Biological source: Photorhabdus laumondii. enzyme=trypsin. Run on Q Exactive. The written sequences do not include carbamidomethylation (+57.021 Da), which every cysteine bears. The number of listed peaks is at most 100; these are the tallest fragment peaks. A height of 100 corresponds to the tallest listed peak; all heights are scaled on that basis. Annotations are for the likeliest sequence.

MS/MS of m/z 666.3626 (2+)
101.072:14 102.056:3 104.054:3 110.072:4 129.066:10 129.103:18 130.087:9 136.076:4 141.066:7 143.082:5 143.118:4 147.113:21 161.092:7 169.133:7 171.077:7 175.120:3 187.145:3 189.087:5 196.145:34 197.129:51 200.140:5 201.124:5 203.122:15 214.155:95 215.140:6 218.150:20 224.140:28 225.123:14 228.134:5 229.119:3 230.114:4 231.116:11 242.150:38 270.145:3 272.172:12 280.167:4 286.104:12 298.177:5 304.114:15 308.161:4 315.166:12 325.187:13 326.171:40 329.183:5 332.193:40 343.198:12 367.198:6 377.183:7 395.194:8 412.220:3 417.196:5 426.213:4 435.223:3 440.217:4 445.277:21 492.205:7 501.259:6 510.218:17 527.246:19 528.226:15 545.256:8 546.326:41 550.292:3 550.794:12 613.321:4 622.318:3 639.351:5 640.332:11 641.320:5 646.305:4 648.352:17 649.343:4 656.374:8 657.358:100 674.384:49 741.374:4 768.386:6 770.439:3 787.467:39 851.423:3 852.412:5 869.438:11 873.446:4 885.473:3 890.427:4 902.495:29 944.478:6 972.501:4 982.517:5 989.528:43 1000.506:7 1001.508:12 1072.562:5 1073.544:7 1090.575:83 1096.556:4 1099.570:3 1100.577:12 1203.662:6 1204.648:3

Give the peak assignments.
parent-H2O++ = 657.358, a2 = 214.155, y10 = 1090.575, internal-LT-H2O = 197.129, y6 = 674.384, y9 = 989.528, y5 = 546.326, y3 = 332.193, b3-NH3 = 326.171, y7 = 787.467, b2 = 242.150, y8 = 902.495, b2-H2O = 224.140, y4 = 445.277, y1 = 147.113, y2 = 218.150, b5-H2O = 527.246, y1-H2O = 129.103, internal-TSD = 304.114, b5-NH3 = 528.226, b2-NH3 = 225.123, a1 = 101.072, b3-H2O = 325.187, y3-NH3 = 315.166, b3 = 343.198, internal-TSD-H2O = 286.104, b6-H2O = 640.332, b8-H2O = 869.438, y1-NH3 = 130.087, y6-H2O = 656.374, b5 = 545.256, internal-TS-CO = 161.092, internal-TS-H2O = 171.077, y10-NH3 = 1073.544, b7-H2O = 768.386, internal-LT = 215.140, y11 = 1203.662, b6-NH3 = 641.320, internal-LTSD = 417.196, internal-LN = 228.134, b9-H2O = 982.517, internal-TS = 189.087, y2-H2O = 200.140, y2-NH3 = 201.124, y6-NH3++ = 329.183, y10-H2O = 1072.562, y9-NH3 = 972.501, b10-H2O = 1096.556, internal-QT = 230.114, internal-LT-CO = 187.145, internal-DI = 229.119, y11 13C = 1204.648, b4-H2O = 412.220, y7-NH3 = 770.439, y8-NH3 = 885.473

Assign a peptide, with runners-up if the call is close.
QLTSDIQTLNAK (confident)

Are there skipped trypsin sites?
No missed cleavages.

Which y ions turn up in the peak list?
y1, y2, y3, y4, y5, y6, y7, y8, y9, y10 and y11.

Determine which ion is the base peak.
m/z 657.358 = parent-H2O++; the whole peptide after loss of water.

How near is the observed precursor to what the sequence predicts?
Error in ppm: +1.1 (calculated m/z 666.3619).